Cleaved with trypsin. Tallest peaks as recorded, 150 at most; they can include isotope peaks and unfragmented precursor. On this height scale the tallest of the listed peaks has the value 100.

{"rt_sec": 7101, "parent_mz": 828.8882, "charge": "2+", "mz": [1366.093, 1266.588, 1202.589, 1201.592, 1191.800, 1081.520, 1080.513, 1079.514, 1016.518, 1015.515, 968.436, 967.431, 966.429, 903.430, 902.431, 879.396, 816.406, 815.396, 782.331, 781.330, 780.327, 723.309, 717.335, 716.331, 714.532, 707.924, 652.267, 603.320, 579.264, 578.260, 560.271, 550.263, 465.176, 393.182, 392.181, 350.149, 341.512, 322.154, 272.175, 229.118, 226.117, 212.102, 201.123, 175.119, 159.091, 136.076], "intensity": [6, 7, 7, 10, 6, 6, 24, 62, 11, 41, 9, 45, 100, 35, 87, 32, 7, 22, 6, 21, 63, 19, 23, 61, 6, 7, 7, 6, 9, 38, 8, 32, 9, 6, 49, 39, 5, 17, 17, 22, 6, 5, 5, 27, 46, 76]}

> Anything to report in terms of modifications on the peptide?
Yep: oxidation on M11.

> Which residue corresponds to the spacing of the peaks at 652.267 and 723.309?
Peak-to-peak difference 71.042; matches alanine (A), residue mass 71.037.

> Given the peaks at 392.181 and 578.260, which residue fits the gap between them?
The peaks are 186.079 apart, matching tryptophan (W) with residue mass 186.079.

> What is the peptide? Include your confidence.
#1 LDYWISVGAQM[Oxidation]SDR 0.99

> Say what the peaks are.
- Imm-Y, 136.076
- Imm-W, 159.091
- y1, 175.119
- a2, 201.123
- b2, 229.118
- YW-28 internal, 322.154
- YW internal, 350.149
- b3, 392.181
- b3 13C, 393.182
- DYW internal, 465.176
- a4, 550.263
- b4, 578.260
- b4 13C, 579.264
- y5, 652.267
- y7-64, 716.331
- y7-64 13C, 717.335
- y6, 723.309
- y7, 780.327
- y7 13C, 781.330
- y7 13C2, 782.331
- y8-64, 815.396
- y8-64 13C, 816.406
- y8, 879.396
- y9-64, 902.431
- y9-64 13C, 903.430
- y9, 966.429
- y9 13C, 967.431
- y9 13C2, 968.436
- y10-64, 1015.515
- y10-64 13C, 1016.518
- y10, 1079.514
- y10 13C, 1080.513
- y10 13C2, 1081.520
- y11-64, 1201.592
- y11-64 13C, 1202.589

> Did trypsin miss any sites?
It has none.

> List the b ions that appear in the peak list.
b2, b3 and b4.